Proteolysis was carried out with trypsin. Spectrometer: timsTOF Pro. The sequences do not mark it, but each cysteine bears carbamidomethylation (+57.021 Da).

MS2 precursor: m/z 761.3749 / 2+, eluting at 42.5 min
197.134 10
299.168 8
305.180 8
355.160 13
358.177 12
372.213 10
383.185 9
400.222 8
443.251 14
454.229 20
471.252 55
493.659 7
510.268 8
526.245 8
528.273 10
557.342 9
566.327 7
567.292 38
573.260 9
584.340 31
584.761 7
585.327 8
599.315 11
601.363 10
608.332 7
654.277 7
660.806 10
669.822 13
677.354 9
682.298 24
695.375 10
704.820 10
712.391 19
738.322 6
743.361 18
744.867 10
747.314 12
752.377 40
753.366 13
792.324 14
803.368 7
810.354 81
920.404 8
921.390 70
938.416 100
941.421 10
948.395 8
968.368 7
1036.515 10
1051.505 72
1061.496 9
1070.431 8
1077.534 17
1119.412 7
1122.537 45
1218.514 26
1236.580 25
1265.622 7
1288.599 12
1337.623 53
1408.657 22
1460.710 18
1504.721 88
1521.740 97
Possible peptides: {"IATNAIQGADFDASK": 0.99}
PTMs: none | Formula: C65H104N18O24 | Monoisotopic mass: 1520.7471 Da | Mass error: -7.8 ppm | Bond coverage: 10 of 14 | Observed mass: 1520.735 Da | Residues the ladder does not order: G8-A9, D10-D12, S14-K15
Matched peaks: int NAI at 299.17 | y3 at 305.18 | b4-NH3 at 383.19 | b4 at 400.22 | b5-NH3 at 454.23 | b5 at 471.25 | y10^2 at 526.25 | b6-H2O at 566.33 | b6 at 584.34 | y13-NH3^2 at 660.81 | y6 at 682.30 | b7-NH3 at 695.38 | b7 at 712.39 | precursor-H2O^2 at 752.38 | y8 at 810.35 | y9-H2O at 920.40 | y9-NH3 at 921.39 | y9 at 938.42 | y10 at 1051.51 | y11 at 1122.54 | y12 at 1236.58 | b13 at 1288.60 | y13 at 1337.62 | y14 at 1408.66 | precursor at 1521.74